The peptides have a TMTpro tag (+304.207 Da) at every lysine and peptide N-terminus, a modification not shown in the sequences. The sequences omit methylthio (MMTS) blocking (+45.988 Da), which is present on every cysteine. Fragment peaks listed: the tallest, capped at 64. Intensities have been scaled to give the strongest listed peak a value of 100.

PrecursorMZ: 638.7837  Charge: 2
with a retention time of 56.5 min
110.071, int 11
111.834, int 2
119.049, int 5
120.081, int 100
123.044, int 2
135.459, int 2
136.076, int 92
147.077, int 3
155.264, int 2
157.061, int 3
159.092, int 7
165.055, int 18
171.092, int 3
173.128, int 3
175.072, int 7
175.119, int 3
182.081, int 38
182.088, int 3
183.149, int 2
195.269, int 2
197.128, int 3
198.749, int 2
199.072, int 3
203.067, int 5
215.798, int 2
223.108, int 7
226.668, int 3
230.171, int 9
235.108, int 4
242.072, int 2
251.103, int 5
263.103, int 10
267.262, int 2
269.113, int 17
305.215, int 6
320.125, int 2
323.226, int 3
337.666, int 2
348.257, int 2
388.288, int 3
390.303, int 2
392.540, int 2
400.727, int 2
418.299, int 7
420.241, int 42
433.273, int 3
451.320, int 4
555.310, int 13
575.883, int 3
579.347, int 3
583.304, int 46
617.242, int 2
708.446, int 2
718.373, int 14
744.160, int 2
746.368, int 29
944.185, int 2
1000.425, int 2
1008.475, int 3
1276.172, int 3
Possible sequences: {"DYYFDSY": "very likely"}
Molecular formula: C55[13C]7H78N8[15N]2O19
Monoisotopic mass: 1275.5620 Da
Mass error: -7.2 ppm
Matched intensity: 72%
Bonds covered: 5 of 6
Termini: one end was not made by the enzyme
Residues whose order the peaks leave open: F4-D5
Annotation: 182.081 -> y(1), 269.113 -> y(2), 420.241 -> b(1), 583.304 -> b(2), 746.368 -> b(3), 251.103 -> y(2)-H2O, 555.310 -> a(2), 718.373 -> a(3), 175.072 -> int. DS-CO, 203.067 -> int. DS, 235.108 -> int. FD-CO, 263.103 -> int. FD, 120.081 -> imm F, 136.076 -> imm Y, 305.215 -> intact tag

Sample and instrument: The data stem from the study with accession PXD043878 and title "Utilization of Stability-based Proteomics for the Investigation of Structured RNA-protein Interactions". The sample derives from Homo sapiens. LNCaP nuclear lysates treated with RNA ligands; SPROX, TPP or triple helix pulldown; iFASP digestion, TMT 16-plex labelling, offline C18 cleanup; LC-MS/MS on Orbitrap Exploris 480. The sample: strain: LNCaP; material: nuclear lysate. Digest: trypsin. The measurements used Orbitrap Exploris 480 as the mass spectrometer and HCD for fragmentation.